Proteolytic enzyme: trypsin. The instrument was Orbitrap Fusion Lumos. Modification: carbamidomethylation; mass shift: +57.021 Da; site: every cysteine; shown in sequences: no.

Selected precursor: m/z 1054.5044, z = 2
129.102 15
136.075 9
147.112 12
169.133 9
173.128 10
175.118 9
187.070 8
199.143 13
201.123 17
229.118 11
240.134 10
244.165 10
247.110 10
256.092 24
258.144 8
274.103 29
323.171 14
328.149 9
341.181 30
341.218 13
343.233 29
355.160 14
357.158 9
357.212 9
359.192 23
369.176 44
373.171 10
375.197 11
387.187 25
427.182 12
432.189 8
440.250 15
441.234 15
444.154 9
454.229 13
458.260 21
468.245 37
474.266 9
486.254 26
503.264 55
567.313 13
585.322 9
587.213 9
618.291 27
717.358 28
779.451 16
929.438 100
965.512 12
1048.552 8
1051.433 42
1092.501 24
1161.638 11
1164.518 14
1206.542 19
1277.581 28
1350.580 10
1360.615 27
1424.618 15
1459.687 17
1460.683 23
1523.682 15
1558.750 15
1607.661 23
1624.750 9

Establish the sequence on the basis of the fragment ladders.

The neutral mass of the precursor (m/z 1054.5044, 2+) is 2106.994 Da.

y ions: C-terminus first, starting mass water plus a proton (19.018):
y1 147.112: +128.094 = K
y3 343.233: +196.121 = maybe P + V; order not shown
y4 503.264: +160.031 = C(+57.02)
y5 618.291: +115.027 = D
y6 717.358: +99.067 = V
y8 929.438: +212.080 = maybe D + P; order not shown
y9 1092.501: +163.063 = Y
y10 1206.542: +114.041 = N
y11 1277.581: +71.039 = A
y12 1424.618: +147.037 = M(+15.99)
y13 1523.682: +99.064 = V
Taking the last y ion from MH+ leaves 584.32 = residues left unassigned

Series: b; read from: N-terminus; start: a proton (1.007):
b? 187.070: +186.063 = maybe W, or A + D, or E + G; order not shown
b? 274.103: +87.033 = S
b? 387.187: +113.084 = L/I
b? 486.254: +99.067 = V
b? 585.322: +99.068 = V

From these steps alone: {186.063}SLVVVM(+15.99)ANY{212.080}VDC{196.121}K. L = Leu or Ile.

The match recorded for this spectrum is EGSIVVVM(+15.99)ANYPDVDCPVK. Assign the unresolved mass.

186.063 Da is EG, whose residues add up to 186.064.
212.080 Da is PD, whose residues add up to 212.080.
196.121 Da is PV, whose residues add up to 196.121.
The peptide's calculated mass is 2106.997 Da.

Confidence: firm
Marked peaks:
y1: 147.112
y3: 343.233
y4: 503.264
y5: 618.291
y6: 717.358
y8: 929.438
y9: 1092.501
y10: 1206.542
y11: 1277.581
y12: 1424.618
y13: 1523.682
b2: 187.070
b3: 274.103
b4: 387.187
b5: 486.254
b6: 585.322
y1-H2O: 129.102
y12-CH4SO: 1360.615
y13-CH4SO: 1459.687
y14-CH4SO: 1558.750
b3-H2O: 256.092
b4-H2O: 369.176
b5-H2O: 468.245
b6-H2O: 567.313
a4: 359.192
a5: 458.260
internal-SI-CO: 173.128
internal-VV: 199.143
internal-SI: 201.123
internal-GSI-H2O: 240.134
internal-VM(+15.99): 247.110
internal-GSI: 258.144
internal-CPV: 357.158
internal-GSIV: 357.212
internal-PDVD: 427.182
internal-VM(+15.99)AN: 432.189
internal-PDVDC: 587.213
immonium Y: 136.075
y13-CH4SO iso1: 1460.683